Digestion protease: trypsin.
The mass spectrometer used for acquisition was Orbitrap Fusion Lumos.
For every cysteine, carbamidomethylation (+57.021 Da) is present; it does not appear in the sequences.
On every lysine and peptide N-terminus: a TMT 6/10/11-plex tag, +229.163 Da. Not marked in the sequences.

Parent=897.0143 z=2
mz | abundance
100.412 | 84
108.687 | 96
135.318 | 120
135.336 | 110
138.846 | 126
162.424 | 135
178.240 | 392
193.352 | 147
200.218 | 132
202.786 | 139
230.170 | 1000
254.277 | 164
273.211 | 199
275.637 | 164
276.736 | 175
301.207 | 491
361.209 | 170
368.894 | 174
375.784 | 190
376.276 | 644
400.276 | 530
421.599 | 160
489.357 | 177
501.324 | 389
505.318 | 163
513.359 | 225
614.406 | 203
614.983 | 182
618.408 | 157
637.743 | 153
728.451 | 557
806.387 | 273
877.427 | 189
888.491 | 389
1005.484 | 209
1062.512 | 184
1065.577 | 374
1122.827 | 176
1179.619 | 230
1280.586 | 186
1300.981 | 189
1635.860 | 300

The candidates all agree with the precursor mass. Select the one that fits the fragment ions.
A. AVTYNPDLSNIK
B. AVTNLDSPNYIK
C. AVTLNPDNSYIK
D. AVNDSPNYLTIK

Result: C, AVTLNPDNSYIK.

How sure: very high
Annotation: 376.276 is y1+, 489.357 is y2+, 1065.577 is y7+, 1179.619 is y8+, 301.207 is b1+, 400.276 is b2+, 501.324 is b3+, 614.406 is b4+, 728.451 is b5+, 273.211 is a1+, 888.491 is precursor-NH3++, 230.170 is tag ion